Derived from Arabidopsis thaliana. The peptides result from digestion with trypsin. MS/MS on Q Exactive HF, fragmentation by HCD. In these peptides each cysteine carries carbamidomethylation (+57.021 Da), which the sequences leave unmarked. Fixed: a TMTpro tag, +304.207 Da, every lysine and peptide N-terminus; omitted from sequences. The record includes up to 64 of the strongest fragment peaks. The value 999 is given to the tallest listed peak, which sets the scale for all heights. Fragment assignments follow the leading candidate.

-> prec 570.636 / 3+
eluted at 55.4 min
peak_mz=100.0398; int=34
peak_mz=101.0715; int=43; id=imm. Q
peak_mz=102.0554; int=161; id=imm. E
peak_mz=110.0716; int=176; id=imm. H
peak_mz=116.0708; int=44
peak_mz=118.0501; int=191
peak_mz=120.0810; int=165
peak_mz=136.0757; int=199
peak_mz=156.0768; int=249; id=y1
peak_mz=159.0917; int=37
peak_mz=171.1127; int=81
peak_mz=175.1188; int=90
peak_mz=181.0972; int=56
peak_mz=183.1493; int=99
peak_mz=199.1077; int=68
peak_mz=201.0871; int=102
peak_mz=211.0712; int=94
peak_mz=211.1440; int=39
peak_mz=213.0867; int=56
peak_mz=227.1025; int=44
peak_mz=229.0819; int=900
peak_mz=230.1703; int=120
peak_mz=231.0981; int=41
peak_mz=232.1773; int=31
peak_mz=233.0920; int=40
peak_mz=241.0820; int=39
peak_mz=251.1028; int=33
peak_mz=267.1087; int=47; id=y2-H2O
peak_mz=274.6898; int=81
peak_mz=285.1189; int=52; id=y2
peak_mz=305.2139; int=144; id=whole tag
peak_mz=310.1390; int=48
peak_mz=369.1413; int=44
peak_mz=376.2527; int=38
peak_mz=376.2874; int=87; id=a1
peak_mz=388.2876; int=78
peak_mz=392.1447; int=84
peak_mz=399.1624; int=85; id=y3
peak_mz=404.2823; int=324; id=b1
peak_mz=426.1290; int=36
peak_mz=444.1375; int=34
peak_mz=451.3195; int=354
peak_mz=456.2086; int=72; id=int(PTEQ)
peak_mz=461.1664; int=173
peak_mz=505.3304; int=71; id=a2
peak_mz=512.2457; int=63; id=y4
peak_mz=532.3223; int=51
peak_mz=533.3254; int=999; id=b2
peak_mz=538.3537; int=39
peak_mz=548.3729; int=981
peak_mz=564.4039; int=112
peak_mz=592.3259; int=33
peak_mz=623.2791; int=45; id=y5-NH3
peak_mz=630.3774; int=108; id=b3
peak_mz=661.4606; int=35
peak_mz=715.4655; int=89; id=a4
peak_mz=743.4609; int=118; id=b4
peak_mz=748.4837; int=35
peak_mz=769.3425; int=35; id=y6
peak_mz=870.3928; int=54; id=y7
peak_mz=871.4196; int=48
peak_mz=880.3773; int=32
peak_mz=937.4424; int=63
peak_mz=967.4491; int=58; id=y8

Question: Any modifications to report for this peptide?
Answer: None.

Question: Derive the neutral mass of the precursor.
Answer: Taking the proton mass 1.00728 off the m/z and then multiplying by 3 gives 1708.886 Da.

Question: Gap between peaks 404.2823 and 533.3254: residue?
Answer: The observed gap, 129.0431, agrees with the residue mass of glutamate (E), 129.0426.

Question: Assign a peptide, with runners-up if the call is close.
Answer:
#1 VEPLPTEQLNEH	near certain

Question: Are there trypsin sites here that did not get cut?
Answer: Zero missed sites.

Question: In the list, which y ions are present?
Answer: y1, y2, y3, y4, y6, y7 and y8.

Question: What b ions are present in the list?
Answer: b1, b2, b3 and b4.